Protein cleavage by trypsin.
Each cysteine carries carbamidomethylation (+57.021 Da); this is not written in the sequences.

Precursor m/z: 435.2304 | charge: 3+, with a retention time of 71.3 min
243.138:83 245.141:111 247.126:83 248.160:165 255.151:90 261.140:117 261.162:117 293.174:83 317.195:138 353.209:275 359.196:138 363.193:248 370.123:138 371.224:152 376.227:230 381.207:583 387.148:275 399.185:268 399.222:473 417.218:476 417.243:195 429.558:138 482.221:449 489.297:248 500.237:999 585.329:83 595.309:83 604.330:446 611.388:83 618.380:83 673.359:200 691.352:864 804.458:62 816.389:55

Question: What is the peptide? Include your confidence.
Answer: QEELLSDLQTK [confident, 99%]

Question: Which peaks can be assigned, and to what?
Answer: 248.16: y2; 359.20: y3-NH3; 370.12: b3-NH3; 387.15: b3; 429.56: prec-NH3+++; 482.22: b4-H2O; 489.30: y4; 500.24: b4; 595.31: b5-H2O; 604.33: y5; 673.36: y6-H2O; 691.35: y6; 804.46: y7

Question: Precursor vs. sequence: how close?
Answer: The error is +2.0 ppm, given a calculated m/z of 435.2295.

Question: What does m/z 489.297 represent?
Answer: You are looking at y4 at m/z 489.297, which corresponds to the last 4 residues (LQTK), charge 1+.

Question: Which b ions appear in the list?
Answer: b3 and b4.